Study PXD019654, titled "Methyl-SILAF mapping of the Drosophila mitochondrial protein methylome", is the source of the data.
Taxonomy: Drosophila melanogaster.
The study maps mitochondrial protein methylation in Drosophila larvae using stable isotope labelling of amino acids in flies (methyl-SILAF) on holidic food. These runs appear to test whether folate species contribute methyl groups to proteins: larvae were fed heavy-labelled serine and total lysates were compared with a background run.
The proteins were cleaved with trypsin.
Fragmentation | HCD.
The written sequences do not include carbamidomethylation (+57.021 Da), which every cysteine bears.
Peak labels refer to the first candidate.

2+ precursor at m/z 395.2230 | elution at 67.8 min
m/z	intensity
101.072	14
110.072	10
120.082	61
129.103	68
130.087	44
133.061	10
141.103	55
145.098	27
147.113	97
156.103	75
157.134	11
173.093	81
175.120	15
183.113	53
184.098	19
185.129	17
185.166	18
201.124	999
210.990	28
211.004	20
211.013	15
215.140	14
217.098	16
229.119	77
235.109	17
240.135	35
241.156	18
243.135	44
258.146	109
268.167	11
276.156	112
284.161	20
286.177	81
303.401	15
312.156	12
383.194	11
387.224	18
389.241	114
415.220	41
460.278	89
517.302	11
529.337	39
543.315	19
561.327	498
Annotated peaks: 147.113 -> y1 +K, 276.156 -> y2 +E, 389.241 -> y3 +L, 460.278 -> y4 +A, 561.327 -> y5 +T, 229.119 -> b2 +DI, 129.103 -> y1-H2O, 130.087 -> y1-NH3, 258.146 -> y2-H2O, 543.315 -> y5-H2O, 312.156 -> b3-H2O, 383.194 -> b4-H2O, 201.124 -> a2, 145.098 -> internal TA-CO, 157.134 -> internal AL-CO, 173.093 -> internal TA, 185.129 -> internal AL, 215.140 -> internal IT, 243.135 -> internal LE, 268.167 -> internal ITA-H2O, 286.177 -> internal ITA, 415.220 -> internal TALE
Best candidate: DITALEK
Conf.: almost certain
Theoretical neutral mass: 788.4280 Da
Neutral mass: 788.431 Da
Order not shown by the fragments: D1-I2